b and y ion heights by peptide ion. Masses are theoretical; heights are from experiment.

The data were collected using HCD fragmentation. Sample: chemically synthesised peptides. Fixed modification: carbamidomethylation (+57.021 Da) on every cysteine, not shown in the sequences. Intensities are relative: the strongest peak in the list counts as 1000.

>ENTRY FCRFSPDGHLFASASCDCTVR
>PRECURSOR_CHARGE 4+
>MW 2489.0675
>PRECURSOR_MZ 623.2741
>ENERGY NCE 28
Ion m/z | Relative intensity | ion
---: | ---: | ---:
175.119 | 248 | y1
268.136 | 86 | y4 2+
274.187 | 125 | y2
325.650 | 65 | y5 2+
375.235 | 271 | y3
405.665 | 199 | y6 2+
406.522 | 29 | b10 3+
449.181 | 141 | y7 2+
479.224 | 48 | b12 3+
508.562 | 266 | y13 3+
531.914 | 108 | b14 3+
535.266 | 532 | y4
552.738 | 390 | b9 2+
560.924 | 91 | b15 3+
609.280 | 467 | b10 2+
611.276 | 25 | b4
637.269 | 31 | y11 2+
650.293 | 1000 | y5
682.814 | 514 | b11 2+
698.308 | 103 | b5
718.332 | 604 | b12 2+
761.848 | 375 | b13 2+
762.340 | 736 | y13 2+
797.367 | 266 | b14 2+
810.323 | 424 | y6
840.883 | 198 | b15 2+
897.355 | 191 | y7
910.388 | 115 | b7
920.898 | 29 | b16 2+
978.412 | 52 | b17 2+
1104.468 | 60 | b9
1126.462 | 24 | y10
1217.552 | 38 | b10
$$$$

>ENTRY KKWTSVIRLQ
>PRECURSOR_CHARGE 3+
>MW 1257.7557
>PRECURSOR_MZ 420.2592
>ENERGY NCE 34
Ion m/z | Relative intensity | ion
---: | ---: | ---:
129.102 | 178 | b2 2+
147.076 | 37 | y1
257.197 | 38 | b2
260.160 | 19 | y2
272.666 | 4 | b4 2+
314.711 | 5 | y5 2+
316.182 | 20 | b5 2+
416.262 | 242 | y3
443.277 | 21 | b3
500.309 | 37 | b8 2+
529.346 | 1000 | y4
544.324 | 18 | b4
556.851 | 15 | b9 2+
565.838 | 14 | y9 2+
628.414 | 292 | y5
631.356 | 49 | b5
715.446 | 174 | y6
730.425 | 17 | b6
816.494 | 34 | y7
1002.573 | 11 | y8
$$$$

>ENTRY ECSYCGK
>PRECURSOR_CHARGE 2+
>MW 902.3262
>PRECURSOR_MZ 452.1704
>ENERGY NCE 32
Ion m/z | Relative intensity | ion
---: | ---: | ---:
147.113 | 251 | y1
204.134 | 516 | y2
364.165 | 793 | y3
387.649 | 108 | y6 2+
527.228 | 452 | y4
614.260 | 1000 | y5
$$$$

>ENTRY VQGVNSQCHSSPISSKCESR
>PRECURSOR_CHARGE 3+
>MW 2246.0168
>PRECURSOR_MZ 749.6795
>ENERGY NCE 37
Ion m/z | Relative intensity | ion
---: | ---: | ---:
228.134 | 753 | b2
285.156 | 611 | b3
551.224 | 585 | y4
767.840 | 470 | y13 2+
853.383 | 1000 | y7
932.407 | 469 | y16 2+
1010.447 | 646 | b9
1010.452 | 646 | y18 2+
1063.520 | 781 | y9
1150.552 | 514 | y10
1237.584 | 491 | y11
$$$$

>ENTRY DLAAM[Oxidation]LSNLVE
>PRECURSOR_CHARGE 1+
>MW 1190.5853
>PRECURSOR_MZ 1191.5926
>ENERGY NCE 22
Ion m/z | Relative intensity | ion
---: | ---: | ---:
229.118 | 1 | b2
247.129 | 3 | y2
300.155 | 3 | b3
371.193 | 14 | b4
474.256 | 6 | y4
518.228 | 92 | b5
561.288 | 11 | y5
631.312 | 226 | b6
674.372 | 70 | y6
718.344 | 136 | b7
821.407 | 54 | y7
832.387 | 131 | b8
892.444 | 50 | y8
945.471 | 1000 | b9
963.482 | 38 | y9
1044.539 | 566 | b10
1076.566 | 2 | y10
$$$$